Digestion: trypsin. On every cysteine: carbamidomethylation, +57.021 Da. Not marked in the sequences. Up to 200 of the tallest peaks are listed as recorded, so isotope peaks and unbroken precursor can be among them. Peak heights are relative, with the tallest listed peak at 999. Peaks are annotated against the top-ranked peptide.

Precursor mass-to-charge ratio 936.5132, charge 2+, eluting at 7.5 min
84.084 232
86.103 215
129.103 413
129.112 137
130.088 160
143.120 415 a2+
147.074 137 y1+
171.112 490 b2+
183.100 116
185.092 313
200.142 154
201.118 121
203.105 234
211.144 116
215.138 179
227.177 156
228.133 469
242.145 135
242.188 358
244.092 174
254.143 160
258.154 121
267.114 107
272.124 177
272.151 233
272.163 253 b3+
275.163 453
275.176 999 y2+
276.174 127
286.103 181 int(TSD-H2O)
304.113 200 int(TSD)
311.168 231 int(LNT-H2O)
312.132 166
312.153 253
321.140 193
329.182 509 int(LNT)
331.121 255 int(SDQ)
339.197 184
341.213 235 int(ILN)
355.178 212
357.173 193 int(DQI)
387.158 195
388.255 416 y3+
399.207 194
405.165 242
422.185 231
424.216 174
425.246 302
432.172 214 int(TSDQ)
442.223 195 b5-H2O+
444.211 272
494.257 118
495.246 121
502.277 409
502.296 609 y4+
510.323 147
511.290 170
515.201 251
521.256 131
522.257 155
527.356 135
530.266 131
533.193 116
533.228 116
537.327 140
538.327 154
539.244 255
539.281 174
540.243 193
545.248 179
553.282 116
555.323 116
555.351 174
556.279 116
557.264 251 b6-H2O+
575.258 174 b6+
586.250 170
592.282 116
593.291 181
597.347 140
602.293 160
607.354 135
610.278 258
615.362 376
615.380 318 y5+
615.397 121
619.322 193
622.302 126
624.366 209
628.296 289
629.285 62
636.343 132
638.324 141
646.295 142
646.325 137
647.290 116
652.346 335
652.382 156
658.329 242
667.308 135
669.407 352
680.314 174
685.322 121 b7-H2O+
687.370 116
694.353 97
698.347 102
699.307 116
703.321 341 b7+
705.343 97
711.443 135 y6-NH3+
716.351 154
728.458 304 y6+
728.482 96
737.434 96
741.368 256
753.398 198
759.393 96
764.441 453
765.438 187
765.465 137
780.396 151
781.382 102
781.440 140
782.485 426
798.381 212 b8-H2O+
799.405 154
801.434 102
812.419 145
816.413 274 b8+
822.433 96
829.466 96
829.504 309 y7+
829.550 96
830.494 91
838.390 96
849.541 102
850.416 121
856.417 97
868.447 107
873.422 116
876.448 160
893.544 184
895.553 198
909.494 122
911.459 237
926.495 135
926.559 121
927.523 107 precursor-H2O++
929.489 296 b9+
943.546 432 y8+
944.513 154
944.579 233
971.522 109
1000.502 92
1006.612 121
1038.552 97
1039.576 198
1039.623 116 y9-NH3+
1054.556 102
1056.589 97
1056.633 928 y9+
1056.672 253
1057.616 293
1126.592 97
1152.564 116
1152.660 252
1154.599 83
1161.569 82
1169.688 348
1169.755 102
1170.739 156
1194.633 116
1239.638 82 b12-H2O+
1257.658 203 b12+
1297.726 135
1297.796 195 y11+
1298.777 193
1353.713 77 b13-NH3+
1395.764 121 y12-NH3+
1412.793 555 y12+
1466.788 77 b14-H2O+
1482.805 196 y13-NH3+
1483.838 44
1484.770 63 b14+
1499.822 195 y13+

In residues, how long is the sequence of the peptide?
Peptide length = 17 residues.

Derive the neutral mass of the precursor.
By the relation M = (m/z − 1.00728) × 2, M is 1871.012 Da.

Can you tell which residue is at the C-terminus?
The residue is glutamine (Q).

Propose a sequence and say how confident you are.
AVTTSDQILNTLLNLKQ
Estimated probability: 99%

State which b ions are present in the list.
b2, b3, b6, b7, b8, b9, b12 and b14.

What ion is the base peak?
The m/z 275.176 peak is y2+, meaning the last 2 residues (KQ), charge 1+.

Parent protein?
Flagellar hook protein FlgE (flgE, P50610, Helicobacter pylori), residues 702 to 718.

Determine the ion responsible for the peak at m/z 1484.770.
The peak at m/z 1484.770 comes from b14+, that is, the first 14 residues (AVTTSDQILNTLLN), charge 1+.